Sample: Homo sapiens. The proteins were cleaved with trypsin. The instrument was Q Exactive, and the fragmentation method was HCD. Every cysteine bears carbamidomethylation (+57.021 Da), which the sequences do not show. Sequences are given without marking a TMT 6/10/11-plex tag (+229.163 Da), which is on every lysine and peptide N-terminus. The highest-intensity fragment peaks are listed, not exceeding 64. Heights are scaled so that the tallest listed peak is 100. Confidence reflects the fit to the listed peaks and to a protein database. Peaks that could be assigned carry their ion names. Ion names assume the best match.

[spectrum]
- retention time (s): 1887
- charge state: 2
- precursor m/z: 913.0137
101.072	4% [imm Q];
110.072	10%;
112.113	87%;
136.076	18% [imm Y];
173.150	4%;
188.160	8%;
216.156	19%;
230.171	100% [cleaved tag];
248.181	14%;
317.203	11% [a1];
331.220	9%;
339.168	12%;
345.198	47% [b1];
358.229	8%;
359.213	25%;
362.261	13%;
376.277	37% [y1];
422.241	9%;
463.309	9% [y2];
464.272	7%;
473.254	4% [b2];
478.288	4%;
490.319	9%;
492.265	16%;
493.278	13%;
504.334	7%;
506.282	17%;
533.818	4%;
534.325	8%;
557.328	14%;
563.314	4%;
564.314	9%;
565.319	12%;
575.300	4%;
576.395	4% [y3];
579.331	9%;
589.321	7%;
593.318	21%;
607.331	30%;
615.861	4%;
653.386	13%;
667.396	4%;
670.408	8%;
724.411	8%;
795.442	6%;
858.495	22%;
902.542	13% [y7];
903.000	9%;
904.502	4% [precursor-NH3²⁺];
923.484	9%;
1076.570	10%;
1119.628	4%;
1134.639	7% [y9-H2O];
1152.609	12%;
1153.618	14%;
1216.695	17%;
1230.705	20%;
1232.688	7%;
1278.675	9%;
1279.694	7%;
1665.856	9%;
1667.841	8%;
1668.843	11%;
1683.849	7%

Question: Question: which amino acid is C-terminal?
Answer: K, lysine.

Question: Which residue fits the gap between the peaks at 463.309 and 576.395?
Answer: Spacing 113.086 -> leucine or isoleucine (L/I), residue mass 113.084.

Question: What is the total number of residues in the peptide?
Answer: Its length is 13 residues.

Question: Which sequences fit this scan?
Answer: N[Deamidated]QLSSYPSAALSK
Estimated confidence: secure

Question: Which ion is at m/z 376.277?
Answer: Identity of m/z 376.277: y1 - the last residue (K), charge 1+.